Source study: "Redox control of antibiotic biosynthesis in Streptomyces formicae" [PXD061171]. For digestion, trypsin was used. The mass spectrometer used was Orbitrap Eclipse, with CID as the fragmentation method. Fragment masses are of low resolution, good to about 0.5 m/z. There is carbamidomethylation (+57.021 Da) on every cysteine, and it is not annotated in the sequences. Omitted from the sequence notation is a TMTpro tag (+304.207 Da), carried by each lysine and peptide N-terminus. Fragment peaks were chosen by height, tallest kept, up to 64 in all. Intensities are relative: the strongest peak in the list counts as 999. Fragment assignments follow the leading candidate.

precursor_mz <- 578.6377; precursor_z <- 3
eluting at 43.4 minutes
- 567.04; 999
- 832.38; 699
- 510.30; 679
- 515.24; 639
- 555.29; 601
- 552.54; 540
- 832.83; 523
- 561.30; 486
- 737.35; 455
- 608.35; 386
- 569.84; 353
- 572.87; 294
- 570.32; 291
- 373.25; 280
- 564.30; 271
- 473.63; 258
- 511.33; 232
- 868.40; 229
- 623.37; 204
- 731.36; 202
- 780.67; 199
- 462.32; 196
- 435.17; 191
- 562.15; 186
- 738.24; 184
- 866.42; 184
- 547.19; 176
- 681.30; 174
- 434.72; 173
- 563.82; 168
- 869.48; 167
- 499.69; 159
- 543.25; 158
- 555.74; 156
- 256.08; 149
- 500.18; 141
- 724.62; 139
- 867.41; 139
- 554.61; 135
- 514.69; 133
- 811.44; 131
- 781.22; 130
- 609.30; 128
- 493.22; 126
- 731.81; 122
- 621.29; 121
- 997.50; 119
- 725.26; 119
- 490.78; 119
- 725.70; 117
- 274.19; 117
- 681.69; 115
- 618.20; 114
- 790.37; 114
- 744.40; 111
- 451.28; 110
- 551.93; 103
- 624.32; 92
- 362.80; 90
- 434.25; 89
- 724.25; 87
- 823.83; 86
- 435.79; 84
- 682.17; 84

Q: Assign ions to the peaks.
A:
274.19: y_2 +VR
373.25: y_3 +V
510.30: y_4 +H
623.37: y_5 +I
362.80: y_6^2 +T
811.44: y_7 +S
868.40: y_8 +G
434.72: y_8^2
997.50: y_9 +E
563.82: y_10^2 +E
621.29: y_11^2 +D
608.35: b_3 +STD
737.35: b_4 +E
866.42: b_5 +E
462.32: b_6^2 +G
681.30: b_10^2
731.36: b_11^2 +V
780.67: b_12^2 +V
572.87: p-H2O^3
511.33: y_4 13C
609.30: b_3 13C
624.32: y_5 13C
738.24: b_4 13C

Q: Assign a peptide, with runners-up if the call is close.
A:
- STDEEGSTIHVVR (confident)